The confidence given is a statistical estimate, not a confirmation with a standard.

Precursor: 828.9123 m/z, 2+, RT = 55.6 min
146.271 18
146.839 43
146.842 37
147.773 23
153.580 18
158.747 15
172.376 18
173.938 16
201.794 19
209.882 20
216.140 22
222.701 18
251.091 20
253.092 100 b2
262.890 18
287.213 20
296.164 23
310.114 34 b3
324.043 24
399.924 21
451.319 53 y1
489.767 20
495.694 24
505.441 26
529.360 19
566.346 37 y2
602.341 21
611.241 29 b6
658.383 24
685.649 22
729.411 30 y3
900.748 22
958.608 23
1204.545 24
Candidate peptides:
#1 DHGETAFAVYDK(tmtpro) (almost certain)
Modified residues: a TMTpro tag on K12
Formula: C68[13C]7H110N16[15N]2O24
Precursor error: -0.9 ppm
Intensity explained: 31%
Cleavages seen: 6 of 11
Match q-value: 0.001
From protein: Tenascin (TNC, P24821)
Organism: Homo sapiens
Measured neutral mass: 1655.810 Da
Residues the ladder does not order: D1-H2, E4-A6, F7-V9

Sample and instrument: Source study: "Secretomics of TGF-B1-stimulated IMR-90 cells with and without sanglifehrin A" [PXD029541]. Source species: Homo sapiens. The study asks whether the natural product sanglifehrin A, which targets the collagen chaperone cyclophilin B, reduces collagen secretion by activated myofibroblasts. The secreted proteins of TGF-beta1-stimulated IMR-90 lung fibroblasts, with and without sanglifehrin A, were profiled by TMT-labelled quantitative proteomics. Each run holds a fraction of one multiplexed pool. Sample details: strain: IMR-90; material: lung fibroblast culture supernatant (secretome); method: TMT multiplexed, Orbitrap Fusion Lumos; extract: tryptic peptides. The digest was prepared with trypsin.